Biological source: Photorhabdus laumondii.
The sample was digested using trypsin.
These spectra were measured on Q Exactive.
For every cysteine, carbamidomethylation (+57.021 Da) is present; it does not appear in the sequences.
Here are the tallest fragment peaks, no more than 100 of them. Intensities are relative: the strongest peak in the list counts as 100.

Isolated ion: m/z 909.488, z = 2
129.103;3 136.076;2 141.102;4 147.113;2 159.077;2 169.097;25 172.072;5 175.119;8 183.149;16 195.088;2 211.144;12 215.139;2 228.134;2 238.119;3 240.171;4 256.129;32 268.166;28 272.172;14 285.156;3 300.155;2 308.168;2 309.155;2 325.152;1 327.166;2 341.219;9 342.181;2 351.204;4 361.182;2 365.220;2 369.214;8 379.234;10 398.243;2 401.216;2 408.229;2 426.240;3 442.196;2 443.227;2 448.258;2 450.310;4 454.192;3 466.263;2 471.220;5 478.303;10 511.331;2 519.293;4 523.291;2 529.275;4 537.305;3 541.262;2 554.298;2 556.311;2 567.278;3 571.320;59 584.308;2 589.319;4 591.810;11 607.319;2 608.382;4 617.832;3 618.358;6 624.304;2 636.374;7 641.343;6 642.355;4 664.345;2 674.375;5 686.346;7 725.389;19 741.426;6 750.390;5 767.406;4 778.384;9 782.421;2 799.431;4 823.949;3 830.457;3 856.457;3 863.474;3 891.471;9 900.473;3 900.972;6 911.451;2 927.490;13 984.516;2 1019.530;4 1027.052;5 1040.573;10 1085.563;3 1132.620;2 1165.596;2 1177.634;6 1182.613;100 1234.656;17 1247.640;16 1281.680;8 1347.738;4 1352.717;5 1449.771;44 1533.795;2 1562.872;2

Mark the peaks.
| m/z | ion |
|---|---|
| 175.119 | y(1) |
| 272.172 | y(2) |
| 401.216 | y(3) |
| 529.275 | y(5) |
| 642.355 | y(6) |
| 741.426 | y(7) |
| 856.457 | y(8) |
| 984.516 | y(9) |
| 1085.563 | y(10) |
| 1182.613 | y(11) |
| 591.810 | y(11)++ |
| 1281.680 | y(12) |
| 641.343 | y(12)++ |
| 1352.717 | y(13) |
| 1449.771 | y(14) |
| 725.389 | y(14)++ |
| 830.457 | y(16)++ |
| 159.077 | b(2) |
| 256.129 | b(3) |
| 369.214 | b(4) |
| 466.263 | b(5) |
| 537.305 | b(6) |
| 636.374 | b(7) |
| 1165.596 | y(11)-NH3 |
| 238.119 | b(3)-H2O |
| 351.204 | b(4)-H2O |
| 448.258 | b(5)-H2O |
| 519.293 | b(6)-H2O |
| 618.358 | b(7)-H2O |
| 228.134 | a(3) |
| 341.219 | a(4) |
| 608.382 | a(7) |
| 900.972 | parent-NH3++ |
| 141.102 | AP-CO internal |
| 169.097 | AP internal |
| 183.149 | PL-CO internal |
| 211.144 | PL internal |
| 268.166 | PAV internal |
| 309.155 | PTQ-H2O internal |
| 327.166 | PTQ internal |
| 365.220 | PAVP internal |
| 379.234 | APLP internal |
| 426.240 | VPTQ internal |
| 442.196 | PTQD internal |
| 478.303 | PLPAV internal |
| 541.262 | PTQDV internal |

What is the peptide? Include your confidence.
1. SAPLPAVPTQDVLGAEPR	probable

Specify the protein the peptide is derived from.
Endolytic peptidoglycan transglycosylase RlpA (rlpA, A0A6L9JP21), residues 26 to 43.